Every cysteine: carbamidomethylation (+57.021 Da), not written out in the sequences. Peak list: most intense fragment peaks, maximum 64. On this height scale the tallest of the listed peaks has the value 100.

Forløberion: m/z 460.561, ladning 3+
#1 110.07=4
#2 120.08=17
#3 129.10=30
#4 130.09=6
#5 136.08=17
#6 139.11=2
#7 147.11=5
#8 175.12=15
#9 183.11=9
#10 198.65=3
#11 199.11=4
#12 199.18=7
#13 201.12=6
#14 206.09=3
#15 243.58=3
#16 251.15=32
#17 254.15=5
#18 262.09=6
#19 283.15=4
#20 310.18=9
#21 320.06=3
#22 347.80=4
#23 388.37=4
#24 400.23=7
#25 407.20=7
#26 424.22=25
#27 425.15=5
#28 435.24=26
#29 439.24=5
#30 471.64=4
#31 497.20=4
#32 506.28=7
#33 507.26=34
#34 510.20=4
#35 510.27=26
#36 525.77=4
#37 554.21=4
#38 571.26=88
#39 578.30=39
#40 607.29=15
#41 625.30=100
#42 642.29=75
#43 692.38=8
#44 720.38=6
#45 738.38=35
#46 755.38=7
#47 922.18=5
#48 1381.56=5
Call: KYFADLAM[+15.9949]NYK (confidence 99%)
Molecular formula: C64H94N14O18S | Share of listed intensity explained: 75% | Organism: Homo sapiens | Precursor neutral mass: 1378.661 Da | Stretches of unproven order: K1-F3
Ions assigned: b5 at 625.30, y4 at 571.26, y5 at 642.29, y5-CH4SO at 578.30, b6 at 738.38, y4-CH4SO at 507.26, y1-H2O at 129.10, b4 at 510.27, y3 at 424.22, imm(Y) at 136.08, imm(F) at 120.08, b5-H2O at 607.29, y2 at 310.18, y6 at 755.38, y3-NH3 at 407.20, int(M[+15.9949]N) at 262.09, b6-H2O at 720.38, y1-NH3 at 130.09, y1 at 147.11, b3 at 439.24, int(M[+15.9949]NY) at 425.15, int(YFAD) at 497.20

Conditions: The sample was prepared from Homo sapiens. The proteins underwent trypsin digestion. Fragmentation was carried out by HCD.